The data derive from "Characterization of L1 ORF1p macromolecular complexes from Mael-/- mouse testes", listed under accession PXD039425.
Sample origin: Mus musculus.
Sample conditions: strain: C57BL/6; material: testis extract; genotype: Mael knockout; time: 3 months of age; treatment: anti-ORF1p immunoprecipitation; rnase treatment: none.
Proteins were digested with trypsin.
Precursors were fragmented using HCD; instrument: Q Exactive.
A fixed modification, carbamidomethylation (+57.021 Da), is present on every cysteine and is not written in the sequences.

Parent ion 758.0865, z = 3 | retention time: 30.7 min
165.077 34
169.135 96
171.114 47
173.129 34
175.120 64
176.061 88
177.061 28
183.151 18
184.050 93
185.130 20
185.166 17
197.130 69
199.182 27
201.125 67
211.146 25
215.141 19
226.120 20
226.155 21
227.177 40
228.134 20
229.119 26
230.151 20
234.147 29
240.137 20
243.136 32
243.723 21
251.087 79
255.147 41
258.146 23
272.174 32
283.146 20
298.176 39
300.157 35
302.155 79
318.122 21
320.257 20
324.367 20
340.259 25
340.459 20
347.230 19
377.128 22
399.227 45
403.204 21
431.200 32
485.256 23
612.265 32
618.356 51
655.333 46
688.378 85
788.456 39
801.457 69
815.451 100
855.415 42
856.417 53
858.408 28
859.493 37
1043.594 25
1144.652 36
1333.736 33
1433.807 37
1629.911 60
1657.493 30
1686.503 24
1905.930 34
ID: MGLEVIPVTSTTNKITVQQGR
Assignment confidence: probable
Chemical formula: C97H170N28O32S; Calculated monoisotopic mass: 2271.2257 Da; Share of listed intensity explained: 29%; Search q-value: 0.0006; Source protein: Pre-mRNA 3'-end-processing factor FIP1 (Fip1l1, Q9D824); Position in protein: 196-216
Peak annotations:
mz,ion
175.120,y1
298.176,PVT internal
300.157,GLE internal
302.155,b3
399.227,GLEV internal
403.204,a4
431.200,b4
688.378,y6
801.457,y7
815.451,y15++
1043.594,y9
1144.652,y10
1433.807,y13
1629.911,y15